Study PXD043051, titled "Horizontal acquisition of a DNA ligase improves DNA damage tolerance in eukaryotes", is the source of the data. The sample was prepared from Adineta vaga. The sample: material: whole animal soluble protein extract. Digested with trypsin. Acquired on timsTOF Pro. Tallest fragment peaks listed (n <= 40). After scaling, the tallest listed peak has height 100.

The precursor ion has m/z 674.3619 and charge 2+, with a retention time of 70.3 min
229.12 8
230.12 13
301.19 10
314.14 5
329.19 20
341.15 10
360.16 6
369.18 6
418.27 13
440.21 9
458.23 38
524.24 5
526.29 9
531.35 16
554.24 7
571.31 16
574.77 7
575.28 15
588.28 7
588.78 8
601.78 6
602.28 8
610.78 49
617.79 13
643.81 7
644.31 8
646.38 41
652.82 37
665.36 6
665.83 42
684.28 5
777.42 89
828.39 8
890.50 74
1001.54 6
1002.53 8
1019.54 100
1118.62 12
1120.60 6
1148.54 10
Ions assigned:
418.27 → y4
531.35 → y5
646.38 → y6
777.42 → y7
890.50 → y8
1019.54 → y9
1118.62 → y10
230.12 → b3
329.19 → b4
458.23 → b5
571.31 → b6
1001.54 → y9-H2O
440.21 → b5-H2O
301.19 → a4
665.36 → prec-H2O++
229.12 → int. VE
360.16 → int. IMD
Suggested sequence: TGAVEIMDLSALK - confident, 99%
Chemical formula: C58H102N14O20S | Calculated monoisotopic mass: 1346.7116 Da | Intensity explained: 62% | Backbone bonds with an ion: 7 of 12 | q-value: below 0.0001 | Measured neutral mass: 1346.709 Da | Residues whose order the peaks leave open: T1-A3, S10-K13